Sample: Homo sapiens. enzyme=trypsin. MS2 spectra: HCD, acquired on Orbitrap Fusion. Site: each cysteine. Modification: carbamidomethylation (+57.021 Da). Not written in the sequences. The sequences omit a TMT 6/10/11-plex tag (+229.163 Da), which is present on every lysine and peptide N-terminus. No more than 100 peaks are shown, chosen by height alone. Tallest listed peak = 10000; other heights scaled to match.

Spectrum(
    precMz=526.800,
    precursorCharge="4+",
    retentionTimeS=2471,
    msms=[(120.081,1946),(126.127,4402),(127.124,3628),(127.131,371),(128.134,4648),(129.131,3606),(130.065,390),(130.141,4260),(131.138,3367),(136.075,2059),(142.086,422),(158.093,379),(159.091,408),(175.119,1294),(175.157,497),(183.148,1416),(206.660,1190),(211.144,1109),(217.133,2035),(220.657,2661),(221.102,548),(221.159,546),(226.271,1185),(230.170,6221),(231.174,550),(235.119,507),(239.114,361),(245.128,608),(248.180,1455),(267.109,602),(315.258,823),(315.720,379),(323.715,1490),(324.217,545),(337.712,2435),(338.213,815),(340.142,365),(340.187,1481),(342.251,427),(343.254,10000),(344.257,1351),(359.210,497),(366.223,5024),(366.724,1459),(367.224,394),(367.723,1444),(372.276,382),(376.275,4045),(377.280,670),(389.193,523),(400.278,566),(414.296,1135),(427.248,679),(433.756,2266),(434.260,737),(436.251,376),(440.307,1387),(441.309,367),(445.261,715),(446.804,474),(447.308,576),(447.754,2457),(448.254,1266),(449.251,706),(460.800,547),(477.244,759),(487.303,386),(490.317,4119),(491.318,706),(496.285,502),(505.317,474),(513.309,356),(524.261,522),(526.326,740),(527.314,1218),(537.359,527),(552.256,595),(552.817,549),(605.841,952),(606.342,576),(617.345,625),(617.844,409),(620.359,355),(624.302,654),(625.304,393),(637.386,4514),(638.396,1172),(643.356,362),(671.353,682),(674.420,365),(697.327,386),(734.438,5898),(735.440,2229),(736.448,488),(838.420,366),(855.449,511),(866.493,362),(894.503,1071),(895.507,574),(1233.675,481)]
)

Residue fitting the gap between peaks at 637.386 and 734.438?
Measured gap 97.052 versus residue mass 97.053: a match to proline (P).

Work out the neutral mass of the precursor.
The expression (m/z − 1.00728) × 4 evaluates to 2103.171 Da.

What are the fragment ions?
376.275 [y1 +K]; 490.317 [y2 +N]; 637.386 [y3 +F]; 734.438 [y4 +P]; 367.723 [y4^2]; 436.251 [y5^2 +H]; 605.841 [y8^2 +PLE]; 343.254 [b1 +L]; 440.307 [b2 +P]; 537.359 [b3 +P]; 674.420 [b4 +H]; 337.712 [b4^2]; 366.223 [b5^2 +G]; 894.503 [b6 +Y]; 447.754 [b6^2]; 496.285 [b7^2 +P]; 552.817 [b8^2 +L]; 1233.675 [b9 +E]; 617.345 [b9^2]; 620.359 [y3-NH3]; 359.210 [y4-NH3^2]; 315.258 [a1]; 183.148 [int PL-CO]; 211.144 [int PL]; 217.133 [int PF-CO]; 235.119 [int PH]; 239.114 [int EH-CO]; 245.128 [int PF]; 267.109 [int EH]; 340.187 [int PLE]; 389.193 [int PPHG]; 477.244 [int PLEH]; 552.256 [int PPHGY]; 120.081 [imm(F)]; 136.075 [imm(Y)]; 230.170 [cleaved tag]; 126.127 [reporter ion]; 127.124 [reporter ion]; 127.131 [reporter ion]; 128.134 [reporter ion]; 129.131 [reporter ion]; 130.141 [reporter ion]; 131.138 [reporter ion]; 231.174 [cleaved tag iso1]; 338.213 [b4^2 iso1]; 344.257 [b1 iso1]; 366.724 [b5^2 iso1]; 367.224 [b5^2 iso2]; 377.280 [y1 iso1]; 441.309 [b2 iso1]; 448.254 [b6^2 iso1]; 491.318 [y2 iso1]; 606.342 [y8^2 iso1]; 617.844 [b9^2 iso1]; 735.440 [y4 iso1]; 736.448 [y4 iso2]; 895.507 [b6 iso1]

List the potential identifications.
* LPPHGYPLEHPFNK (high)

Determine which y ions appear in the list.
y1, y2, y3, y4, y5 and y8.

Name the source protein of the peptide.
Set1/Ash2 histone methyltransferase complex subunit ASH2 (ASH2L, Q9UBL3), residues 325 to 338.

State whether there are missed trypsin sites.
There are none.

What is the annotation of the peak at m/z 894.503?
The peak at m/z 894.503 is b6: the first 6 residues (LPPHGY), charge 1+.